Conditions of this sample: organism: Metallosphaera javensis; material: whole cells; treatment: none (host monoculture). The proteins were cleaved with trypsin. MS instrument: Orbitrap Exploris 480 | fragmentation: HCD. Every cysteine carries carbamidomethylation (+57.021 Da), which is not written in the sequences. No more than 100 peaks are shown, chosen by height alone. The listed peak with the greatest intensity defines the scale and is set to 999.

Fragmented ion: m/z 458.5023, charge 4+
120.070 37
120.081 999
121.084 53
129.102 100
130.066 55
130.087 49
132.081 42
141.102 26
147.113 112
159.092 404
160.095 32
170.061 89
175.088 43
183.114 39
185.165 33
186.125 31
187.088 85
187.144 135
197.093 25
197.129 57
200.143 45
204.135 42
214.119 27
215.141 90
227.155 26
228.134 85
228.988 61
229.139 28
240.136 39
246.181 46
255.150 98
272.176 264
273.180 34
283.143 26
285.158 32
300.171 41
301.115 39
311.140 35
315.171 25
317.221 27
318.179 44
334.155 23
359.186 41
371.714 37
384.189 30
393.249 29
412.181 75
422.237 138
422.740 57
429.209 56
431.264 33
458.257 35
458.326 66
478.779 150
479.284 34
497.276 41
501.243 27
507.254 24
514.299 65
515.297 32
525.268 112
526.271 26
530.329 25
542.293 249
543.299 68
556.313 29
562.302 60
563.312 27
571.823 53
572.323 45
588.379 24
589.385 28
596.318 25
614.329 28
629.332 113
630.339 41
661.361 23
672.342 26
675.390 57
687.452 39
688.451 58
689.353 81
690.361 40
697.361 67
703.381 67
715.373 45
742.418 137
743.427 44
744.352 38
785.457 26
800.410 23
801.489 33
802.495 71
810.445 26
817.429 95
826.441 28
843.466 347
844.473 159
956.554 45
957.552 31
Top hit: KEGNLFWITLNRPDK
Estimated probability: 0.99
Close rivals: none
Theoretical neutral mass: 1829.9788 Da
Precursor mass error: +0.7 ppm
Matched intensity: 70%
Backbone bonds with an ion: 10 of 14
Measured neutral mass: 1829.980 Da
Marked peaks: 120.081 (imm F), 121.084 (imm F iso1), 129.102 (y1-H2O), 130.087 (y1-NH3), 147.113 (y1), 159.092 (imm W), 160.095 (imm W iso1), 187.144 (internal IT-CO), 197.129 (internal IT-H2O), 215.141 (internal IT), 228.134 (internal NL), 229.139 (internal NL iso1), 240.136 (b2-H2O), 272.176 (internal WI-CO), 273.180 (internal WI-CO iso1), 300.171 (internal WI), 301.115 (internal EGN), 315.171 (b3), 334.155 (internal FW), 359.186 (y3), 371.714 (y6^2+), 412.181 (b4-NH3), 422.237 (y7^2+), 422.740 (y7^2+ iso1), 429.209 (b4), 478.779 (y8^2+), 479.284 (y8^2+ iso1), 497.276 (y4-H2O), 514.299 (a5), 515.297 (a5 iso1), 525.268 (b5-NH3), 526.271 (b5-NH3 iso1), 542.293 (b5), 543.299 (b5 iso1), 562.302 (b14^3+), 571.823 (y9^2+), 572.323 (y9^2+ iso1), 629.332 (y5), 630.339 (y5 iso1), 672.342 (b6-NH3), 689.353 (b6), 690.361 (b6 iso1), 742.418 (y6), 743.427 (y6 iso1), 826.441 (y7-NH3), 843.466 (y7), 844.473 (y7 iso1), 956.554 (y8), 957.552 (y8 iso1)